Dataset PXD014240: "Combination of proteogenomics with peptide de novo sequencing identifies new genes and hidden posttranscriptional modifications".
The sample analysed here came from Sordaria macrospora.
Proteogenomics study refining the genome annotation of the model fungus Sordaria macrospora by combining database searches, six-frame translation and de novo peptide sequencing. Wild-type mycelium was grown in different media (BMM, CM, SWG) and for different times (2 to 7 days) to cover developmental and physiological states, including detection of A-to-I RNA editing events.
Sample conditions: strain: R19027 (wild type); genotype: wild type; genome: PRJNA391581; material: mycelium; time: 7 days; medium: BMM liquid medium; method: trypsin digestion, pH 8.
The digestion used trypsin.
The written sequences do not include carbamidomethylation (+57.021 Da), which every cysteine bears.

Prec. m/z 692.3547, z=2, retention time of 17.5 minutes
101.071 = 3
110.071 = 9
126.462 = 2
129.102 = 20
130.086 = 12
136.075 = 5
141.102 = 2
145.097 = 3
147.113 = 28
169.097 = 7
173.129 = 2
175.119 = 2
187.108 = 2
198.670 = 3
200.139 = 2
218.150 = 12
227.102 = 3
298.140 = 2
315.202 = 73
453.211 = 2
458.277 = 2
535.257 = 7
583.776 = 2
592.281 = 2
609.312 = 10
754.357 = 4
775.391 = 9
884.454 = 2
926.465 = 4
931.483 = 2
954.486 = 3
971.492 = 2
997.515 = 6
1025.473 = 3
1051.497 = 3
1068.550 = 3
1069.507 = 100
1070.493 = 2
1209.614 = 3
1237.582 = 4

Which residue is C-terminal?
It is lysine (K).

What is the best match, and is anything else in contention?
(+42.01)-TTAHRPTFDPAK
Certainty: 99%
Runners-up: none close

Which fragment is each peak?
110.071 Imm-H; 129.102 y1-H2O; 130.086 y1-NH3; 141.102 internal PA-CO; 147.113 y1; 169.097 internal PA; 200.139 y2-H2O; 218.150 y2; 227.102 b2-H2O; 298.140 b3-H2O; 315.202 y3; 453.211 b4; 535.257 b9^2; 583.776 b10^2; 592.281 b5-NH3; 609.312 b5; 775.391 y7; 931.483 y8; 954.486 b8; 1051.497 b9-H2O; 1068.550 y9; 1069.507 b9; 1237.582 b11

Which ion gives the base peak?
At m/z 1069.507: b9, corresponding to the first 9 residues (TTAHRPTFD), charge 1+.

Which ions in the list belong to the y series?
y1, y2, y3, y7, y8 and y9.

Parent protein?
Cwf15/Cwc15 cell cycle control protein (SMACR_06483, A0A8S8ZIW3), residues 2 to 13.